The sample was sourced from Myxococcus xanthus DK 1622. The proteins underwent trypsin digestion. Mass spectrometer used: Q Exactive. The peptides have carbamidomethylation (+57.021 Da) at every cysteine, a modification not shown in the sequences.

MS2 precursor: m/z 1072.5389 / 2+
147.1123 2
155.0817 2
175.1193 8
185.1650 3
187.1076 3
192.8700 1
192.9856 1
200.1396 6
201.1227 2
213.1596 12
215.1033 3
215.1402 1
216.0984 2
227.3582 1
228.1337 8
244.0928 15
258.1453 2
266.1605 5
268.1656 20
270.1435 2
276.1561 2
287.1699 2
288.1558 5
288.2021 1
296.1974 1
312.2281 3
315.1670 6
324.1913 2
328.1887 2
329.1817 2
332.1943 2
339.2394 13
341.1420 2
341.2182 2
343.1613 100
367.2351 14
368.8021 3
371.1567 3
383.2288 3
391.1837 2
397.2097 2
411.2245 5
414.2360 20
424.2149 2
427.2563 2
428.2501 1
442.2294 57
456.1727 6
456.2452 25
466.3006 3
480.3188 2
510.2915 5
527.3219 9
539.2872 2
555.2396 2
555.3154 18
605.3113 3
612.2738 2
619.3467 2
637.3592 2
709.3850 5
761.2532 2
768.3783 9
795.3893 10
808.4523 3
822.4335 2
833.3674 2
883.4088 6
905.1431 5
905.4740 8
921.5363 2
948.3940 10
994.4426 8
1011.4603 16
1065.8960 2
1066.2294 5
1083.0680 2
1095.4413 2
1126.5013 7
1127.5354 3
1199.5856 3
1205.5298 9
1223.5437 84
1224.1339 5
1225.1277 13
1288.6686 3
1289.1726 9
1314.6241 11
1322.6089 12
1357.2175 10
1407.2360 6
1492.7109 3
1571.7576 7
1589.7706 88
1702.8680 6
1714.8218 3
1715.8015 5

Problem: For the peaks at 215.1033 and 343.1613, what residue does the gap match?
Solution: A residue mass of 128.0586, that of glutamine (Q), matches the observed gap of 128.0580.

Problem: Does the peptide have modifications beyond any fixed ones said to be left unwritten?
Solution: No, nothing to report.

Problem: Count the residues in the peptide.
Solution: 19 residues in total.

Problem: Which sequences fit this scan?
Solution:
- VDQVIPGLVPDQDYTLDEK (0.99)

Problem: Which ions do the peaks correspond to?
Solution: 147.1123 is y1; 276.1561 is y2; 391.1837 is y3; 605.3113 is y5; 768.3783 is y6; 883.4088 is y7; 1011.4603 is y8; 1126.5013 is y9; 1223.5437 is y10; 612.2738 is y10++; 1322.6089 is y11; 1492.7109 is y13; 1589.7706 is y14; 795.3893 is y14++; 1702.8680 is y15; 215.1033 is b2; 343.1613 is b3; 442.2294 is b4; 555.3154 is b5; 709.3850 is b7; 921.5363 is b9; 258.1453 is y2-H2O; 994.4426 is y8-NH3; 555.2396 is y9-NH3++; 1205.5298 is y10-H2O; 1571.7576 is y14-H2O; 424.2149 is b4-H2O; 187.1076 is a2; 315.1670 is a3; 414.2360 is a4; 527.3219 is a5; 155.0817 is int. PG; 185.1650 is int. VI-CO; 200.1396 is int. QV-CO; 213.1596 is int. VI; 215.1402 is int. TL; 216.0984 is int. DQ-CO; 228.1337 is int. QV; 244.0928 is int. DQ; 268.1656 is int. IPG; 341.2182 is int. QVI; 367.2351 is int. VIPG; 456.1727 is int. PDQD; 456.2452 is int. DQVI

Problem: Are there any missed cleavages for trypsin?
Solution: Count: 0.

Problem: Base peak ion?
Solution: The ion b3 gives the peak at m/z 343.1613; it corresponds to the first 3 residues (VDQ), charge 1+.

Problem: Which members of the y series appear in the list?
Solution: y1, y2, y3, y5, y6, y7, y8, y9, y10, y11, y13, y14 and y15.

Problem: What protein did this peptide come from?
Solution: Protein translocase subunit SecA (secA, Q1D1H8), residues 239 to 257.